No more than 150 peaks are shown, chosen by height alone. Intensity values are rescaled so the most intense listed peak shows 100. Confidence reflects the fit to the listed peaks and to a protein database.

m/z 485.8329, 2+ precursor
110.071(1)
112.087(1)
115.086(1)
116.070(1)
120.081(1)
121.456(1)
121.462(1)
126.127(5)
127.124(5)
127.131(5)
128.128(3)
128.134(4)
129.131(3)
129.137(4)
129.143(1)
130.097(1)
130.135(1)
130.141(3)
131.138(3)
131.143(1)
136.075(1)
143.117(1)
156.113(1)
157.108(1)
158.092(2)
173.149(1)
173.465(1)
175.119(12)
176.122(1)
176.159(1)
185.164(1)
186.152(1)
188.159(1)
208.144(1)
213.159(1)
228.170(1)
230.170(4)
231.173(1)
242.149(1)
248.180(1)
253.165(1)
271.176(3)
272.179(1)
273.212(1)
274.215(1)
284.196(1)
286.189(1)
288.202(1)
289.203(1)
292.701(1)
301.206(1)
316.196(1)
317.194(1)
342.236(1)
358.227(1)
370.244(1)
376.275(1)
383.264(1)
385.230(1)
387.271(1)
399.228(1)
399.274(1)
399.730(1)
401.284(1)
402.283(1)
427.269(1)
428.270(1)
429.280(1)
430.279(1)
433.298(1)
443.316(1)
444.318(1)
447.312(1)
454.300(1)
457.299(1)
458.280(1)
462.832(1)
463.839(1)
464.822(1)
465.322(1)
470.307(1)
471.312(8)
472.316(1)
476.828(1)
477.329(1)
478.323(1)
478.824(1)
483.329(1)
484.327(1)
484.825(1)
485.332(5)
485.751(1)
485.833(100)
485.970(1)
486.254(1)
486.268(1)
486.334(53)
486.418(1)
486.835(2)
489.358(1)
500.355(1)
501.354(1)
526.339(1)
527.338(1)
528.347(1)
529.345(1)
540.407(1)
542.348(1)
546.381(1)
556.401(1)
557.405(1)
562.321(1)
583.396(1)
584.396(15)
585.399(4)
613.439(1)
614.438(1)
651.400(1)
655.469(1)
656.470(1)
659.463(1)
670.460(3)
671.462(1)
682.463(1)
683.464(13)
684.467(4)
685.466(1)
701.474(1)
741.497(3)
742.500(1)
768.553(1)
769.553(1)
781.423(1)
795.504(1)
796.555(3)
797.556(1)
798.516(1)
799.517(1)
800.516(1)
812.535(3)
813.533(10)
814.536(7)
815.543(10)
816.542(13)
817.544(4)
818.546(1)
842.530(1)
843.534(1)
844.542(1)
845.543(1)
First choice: [TMT6plex]-AGIIVLR
Estimated confidence: high, 99%
Mods: a TMT 6/10/11-plex tag on the N-terminus; Theoretical neutral mass: 969.6538 Da; Mass error: -2.6 ppm; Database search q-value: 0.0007
Peak labels:
175.119  y1
288.202  y2
387.271  y3
500.355  y4
613.439  y5
670.460  y6
301.206  b1
358.227  b2
471.312  b3
584.396  b4
683.464  b5
796.555  b6
157.108  y1-H2O
158.092  y1-NH3
271.176  y2-NH3
370.244  y3-NH3
483.329  y4-NH3
273.212  a1
443.316  a3
556.401  a4
655.469  a5
768.553  a6
476.828  parent-H2O++
485.833  parent++
185.164  IV-CO internal
213.159  IV internal
284.196  GII internal
383.264  GIIV internal
112.087  immonium R-NH3
230.170  whole tag
126.127  reporter ion
127.124  reporter ion
127.131  reporter ion
128.128  reporter ion
128.134  reporter ion
129.131  reporter ion
129.137  reporter ion
129.143  reporter ion
130.135  reporter ion
130.141  reporter ion
131.138  reporter ion
131.143  reporter ion
176.122  y1 iso1
231.173  whole tag iso1
272.179  y2-NH3 iso1
274.215  a1 iso1
289.203  y2 iso1
444.318  a3 iso1
472.316  b3 iso1
477.329  parent-H2O++ iso1
501.354  y4 iso1
557.405  a4 iso1
585.399  b4 iso1
614.438  y5 iso1
656.470  a5 iso1
671.462  y6 iso1
684.467  b5 iso1
685.466  b5 iso2
769.553  a6 iso1
797.556  b6 iso1

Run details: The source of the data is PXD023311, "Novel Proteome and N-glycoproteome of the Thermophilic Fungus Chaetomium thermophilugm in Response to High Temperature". The sample material stems from Thermochaetoides thermophila. Sample details: strain: CGMCC 3.17990; material: mycelium; medium: CCM medium; time: 3 days growth; temperature: 30, 50 and 55 °C mixed in one TMT set; fraction: 17. Protease for the digest: trypsin. Instrument and fragmentation method: Q Exactive Plus, HCD.